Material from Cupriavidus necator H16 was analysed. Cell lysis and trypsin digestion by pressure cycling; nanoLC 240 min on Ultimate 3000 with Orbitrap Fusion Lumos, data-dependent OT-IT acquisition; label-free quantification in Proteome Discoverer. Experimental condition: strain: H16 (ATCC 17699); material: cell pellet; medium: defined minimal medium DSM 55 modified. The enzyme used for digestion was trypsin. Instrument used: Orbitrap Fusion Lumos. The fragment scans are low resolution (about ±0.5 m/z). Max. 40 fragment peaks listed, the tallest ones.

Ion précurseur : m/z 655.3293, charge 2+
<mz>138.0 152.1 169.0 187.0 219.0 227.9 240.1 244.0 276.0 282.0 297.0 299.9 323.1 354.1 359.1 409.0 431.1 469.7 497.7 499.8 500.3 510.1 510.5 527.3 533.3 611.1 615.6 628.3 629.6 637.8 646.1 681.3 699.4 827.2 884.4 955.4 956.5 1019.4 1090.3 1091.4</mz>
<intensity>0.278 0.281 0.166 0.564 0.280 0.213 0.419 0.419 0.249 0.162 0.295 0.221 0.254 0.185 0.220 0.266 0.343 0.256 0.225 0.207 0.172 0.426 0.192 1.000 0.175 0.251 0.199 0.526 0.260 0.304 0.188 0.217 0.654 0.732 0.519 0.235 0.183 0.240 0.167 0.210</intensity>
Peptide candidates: {"[Gln->pyro-Glu]-QQGEGQATPALAR": 0.99}
Mods: cyclisation to pyroglutamate on the N-terminus; Calculated monoisotopic mass: 1308.6422 Da; Precursor mass error: +1.4 ppm; Intensity explained: 43%; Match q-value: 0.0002; From protein: Ribonuclease E (cafA2, Q0K8K8); Species: Cupriavidus necator
What each peak is: b2 240.1, b3 297.0, y3 359.1, b4-17 409.0, y5 527.3, b6 611.1, y6 628.3, parent-18^2+ 646.1, y7-18 681.3, y7 699.4, y8 827.2, y9 884.4